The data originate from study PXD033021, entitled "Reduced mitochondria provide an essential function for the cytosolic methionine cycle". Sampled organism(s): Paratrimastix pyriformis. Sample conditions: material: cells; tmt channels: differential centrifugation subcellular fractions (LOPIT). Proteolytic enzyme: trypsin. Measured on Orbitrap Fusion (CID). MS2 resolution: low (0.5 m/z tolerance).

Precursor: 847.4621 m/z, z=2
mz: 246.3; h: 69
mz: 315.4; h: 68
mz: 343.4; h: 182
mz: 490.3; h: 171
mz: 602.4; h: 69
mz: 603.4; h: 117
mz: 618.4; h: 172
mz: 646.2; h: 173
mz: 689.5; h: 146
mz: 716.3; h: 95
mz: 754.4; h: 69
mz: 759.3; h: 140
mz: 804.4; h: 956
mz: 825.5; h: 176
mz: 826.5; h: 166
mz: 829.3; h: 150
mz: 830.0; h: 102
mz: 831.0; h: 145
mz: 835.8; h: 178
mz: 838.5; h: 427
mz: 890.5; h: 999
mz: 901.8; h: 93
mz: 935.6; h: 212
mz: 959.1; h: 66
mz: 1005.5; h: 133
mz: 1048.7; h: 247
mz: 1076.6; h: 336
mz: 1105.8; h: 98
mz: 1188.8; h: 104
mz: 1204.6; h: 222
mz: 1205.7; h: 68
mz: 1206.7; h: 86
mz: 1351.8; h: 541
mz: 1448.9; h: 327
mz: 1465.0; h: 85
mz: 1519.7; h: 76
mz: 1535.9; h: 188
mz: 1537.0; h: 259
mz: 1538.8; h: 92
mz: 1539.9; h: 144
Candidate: [TMT6plex]-LFQADMLGTLEAR
Probability: 0.99
Not ruled out: none close
Error: +1.5 ppm
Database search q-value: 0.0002
From protein: Uncharacterized protein (PAPYR_1802, A0ABQ8US66)
Position in protein: 3005-3017
Protein's organism: Paratrimastix pyriformis
Observed mass: 1692.910 Da
Peak identities: 246.3 [y2], 315.4 [a1], 343.4 [b1], 490.3 [b2], 618.4 [b3], 646.2 [y6], 689.5 [b4], 759.3 [y7], 804.4 [b5], 838.5 [precursor-H2O²⁺], 890.5 [y8], 935.6 [b6], 1005.5 [y9], 1048.7 [b7], 1076.6 [y10], 1105.8 [b8], 1188.8 [b9-H2O], 1204.6 [y11], 1205.7 [y11 iso1], 1206.7 [b9], 1351.8 [y12], 1448.9 [b11], 1519.7 [b12]